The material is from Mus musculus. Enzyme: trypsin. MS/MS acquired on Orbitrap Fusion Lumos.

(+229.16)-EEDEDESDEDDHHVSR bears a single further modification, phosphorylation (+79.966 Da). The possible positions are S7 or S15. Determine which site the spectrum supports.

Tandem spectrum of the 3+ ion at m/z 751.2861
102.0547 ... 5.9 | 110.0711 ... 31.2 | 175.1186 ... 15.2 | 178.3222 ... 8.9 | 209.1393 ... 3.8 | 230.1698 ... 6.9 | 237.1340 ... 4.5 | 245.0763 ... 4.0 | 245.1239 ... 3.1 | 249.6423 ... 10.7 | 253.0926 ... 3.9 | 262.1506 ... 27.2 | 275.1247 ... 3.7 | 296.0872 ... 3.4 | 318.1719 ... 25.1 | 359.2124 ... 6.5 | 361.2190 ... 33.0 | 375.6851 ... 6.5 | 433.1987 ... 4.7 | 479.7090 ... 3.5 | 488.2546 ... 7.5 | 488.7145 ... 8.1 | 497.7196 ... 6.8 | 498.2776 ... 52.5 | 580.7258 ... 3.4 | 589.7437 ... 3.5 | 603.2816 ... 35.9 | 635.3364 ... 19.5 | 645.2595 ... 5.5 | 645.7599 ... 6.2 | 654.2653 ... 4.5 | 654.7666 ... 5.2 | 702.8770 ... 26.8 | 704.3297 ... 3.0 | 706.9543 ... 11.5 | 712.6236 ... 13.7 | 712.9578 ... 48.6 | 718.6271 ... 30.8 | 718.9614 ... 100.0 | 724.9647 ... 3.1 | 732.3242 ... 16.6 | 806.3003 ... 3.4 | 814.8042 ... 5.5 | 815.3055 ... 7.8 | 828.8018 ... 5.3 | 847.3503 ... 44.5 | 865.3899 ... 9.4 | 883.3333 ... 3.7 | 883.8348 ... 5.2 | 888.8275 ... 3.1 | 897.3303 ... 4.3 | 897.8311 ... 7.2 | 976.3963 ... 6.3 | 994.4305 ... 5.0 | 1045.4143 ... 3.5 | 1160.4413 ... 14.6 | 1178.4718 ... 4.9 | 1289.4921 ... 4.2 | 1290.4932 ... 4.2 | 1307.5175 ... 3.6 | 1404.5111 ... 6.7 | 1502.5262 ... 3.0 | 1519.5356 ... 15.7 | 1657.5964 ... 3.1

The signal assigned to y2 at 262.1506, y3 at 361.2190 and y4 at 498.2776 is compatible with S7 and not with S15. (+229.16)-EEDEDES(+79.97)DEDDHHVSR, with S7 as the site.

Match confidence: 99%
Identified fragments: 102.0547 = imm(E) | 110.0711 = imm(H) | 175.1186 = y1 | 209.1393 = int HV-CO | 230.1698 = intact tag | 237.1340 = int HV | 245.0763 = int ED | 245.1239 = y2-NH3 | 249.6423 = y4(2+) | 253.0926 = int DH | 262.1506 = y2 | 275.1247 = int HH | 318.1719 = y5(2+) | 359.2124 = b1 | 361.2190 = y3 | 375.6851 = y6(2+) | 433.1987 = y7(2+) | 488.2546 = b2 | 488.7145 = y8-H2O(2+) | 497.7196 = y8(2+) | 498.2776 = y4 | 589.7437 = y10-H3PO4(2+) | 603.2816 = b3 | 635.3364 = y5 | 654.2653 = y11-H3PO4(2+) | 654.7666 = y11-H3PO4(2+) 13C | 704.3297 = a4 | 718.6271 = prec-H3PO4(3+) | 732.3242 = b4 | 828.8018 = b12-H3PO4(2+) | 847.3503 = b5 | 865.3899 = y7 | 897.3303 = b13-H3PO4(2+) | 897.8311 = b13-H3PO4(2+) 13C | 976.3963 = b6 | 994.4305 = y8 | 1045.4143 = b7-H3PO4 | 1160.4413 = b8-H3PO4 | 1178.4718 = y10-H3PO4 | 1289.4921 = b9-H3PO4 | 1290.4932 = b9-H3PO4 13C | 1307.5175 = y11-H3PO4 | 1404.5111 = b10-H3PO4 | 1502.5262 = y12-H2O | 1519.5356 = b11-H3PO4